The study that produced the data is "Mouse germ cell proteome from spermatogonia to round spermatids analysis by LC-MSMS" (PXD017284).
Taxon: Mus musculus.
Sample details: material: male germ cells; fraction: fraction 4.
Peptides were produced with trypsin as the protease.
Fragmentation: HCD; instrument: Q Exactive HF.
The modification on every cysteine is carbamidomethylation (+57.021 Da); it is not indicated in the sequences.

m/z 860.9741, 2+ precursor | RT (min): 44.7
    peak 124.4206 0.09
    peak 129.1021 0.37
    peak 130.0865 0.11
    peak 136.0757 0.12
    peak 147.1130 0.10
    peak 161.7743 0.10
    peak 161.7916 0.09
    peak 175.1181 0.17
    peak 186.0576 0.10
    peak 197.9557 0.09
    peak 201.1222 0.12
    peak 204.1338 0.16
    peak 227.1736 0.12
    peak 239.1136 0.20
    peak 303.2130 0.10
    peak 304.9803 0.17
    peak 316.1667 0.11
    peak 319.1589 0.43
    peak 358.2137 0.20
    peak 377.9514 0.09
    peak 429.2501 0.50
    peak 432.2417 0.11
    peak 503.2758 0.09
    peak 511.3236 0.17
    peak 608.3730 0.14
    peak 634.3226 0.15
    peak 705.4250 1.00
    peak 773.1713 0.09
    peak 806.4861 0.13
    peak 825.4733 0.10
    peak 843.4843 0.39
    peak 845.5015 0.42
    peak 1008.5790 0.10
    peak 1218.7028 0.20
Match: VTSTNPLTTTPPPPVAK [near certain]
Molecular formula: C77H129N19O25 | Calculated monoisotopic mass: 1719.9407 Da | Precursor mass error: -4.1 ppm | Explained intensity: 37% | Backbone bonds with an ion: 8 of 16 | Protein: ArfGAP with SH3 domain, ankyrin repeat and PH domain 2 (Asap2, E9PX52) | Residues: 836-852
Fragment ions:
129.1021	y1-H2O
130.0865	y1-NH3
147.1130	y1
201.1222	b2
511.3236	y5
608.3730	y6
705.4250	y7
806.4861	y8
1008.5790	y10
1218.7028	y12